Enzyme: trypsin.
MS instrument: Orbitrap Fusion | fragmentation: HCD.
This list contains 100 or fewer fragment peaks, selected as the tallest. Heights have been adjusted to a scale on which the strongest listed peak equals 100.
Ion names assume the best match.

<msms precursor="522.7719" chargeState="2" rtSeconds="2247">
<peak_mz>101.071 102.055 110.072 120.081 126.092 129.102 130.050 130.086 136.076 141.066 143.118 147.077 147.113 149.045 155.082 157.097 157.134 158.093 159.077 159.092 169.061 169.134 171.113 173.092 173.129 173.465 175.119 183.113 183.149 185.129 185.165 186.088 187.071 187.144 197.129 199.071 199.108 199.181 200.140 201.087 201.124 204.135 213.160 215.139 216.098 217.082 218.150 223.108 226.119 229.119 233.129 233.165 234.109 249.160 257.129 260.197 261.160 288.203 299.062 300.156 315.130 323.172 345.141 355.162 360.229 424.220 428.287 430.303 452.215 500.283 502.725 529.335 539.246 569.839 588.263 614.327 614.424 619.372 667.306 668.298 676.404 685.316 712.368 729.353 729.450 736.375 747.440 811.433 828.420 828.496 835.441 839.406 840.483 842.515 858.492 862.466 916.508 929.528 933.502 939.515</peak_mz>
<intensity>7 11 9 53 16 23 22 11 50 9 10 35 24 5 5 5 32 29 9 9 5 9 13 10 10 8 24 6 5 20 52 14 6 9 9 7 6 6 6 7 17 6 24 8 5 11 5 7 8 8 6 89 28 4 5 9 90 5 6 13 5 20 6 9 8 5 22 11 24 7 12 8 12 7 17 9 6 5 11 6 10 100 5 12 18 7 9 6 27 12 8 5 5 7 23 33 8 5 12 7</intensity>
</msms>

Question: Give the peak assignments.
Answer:
101.071  Q immonium
102.055  E immonium
120.081  F immonium
130.050  y1-NH3
147.077  y1
216.098  y2-H2O
217.082  y2-NH3
233.165  a2
234.109  y2
261.160  b2
323.172  internal PPQ
345.141  y3-H2O
355.162  internal PQE
360.229  b3
452.215  internal PPQE
539.246  internal PPQES
588.263  y5
667.306  y6-H2O
685.316  y6
811.433  b7

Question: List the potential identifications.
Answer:
- FLVPPQESQ | very high

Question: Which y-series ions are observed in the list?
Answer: y1, y2, y5 and y6.

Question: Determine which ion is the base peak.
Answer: The peak at m/z 685.316 is y6: the last 6 residues (PPQESQ), charge 1+.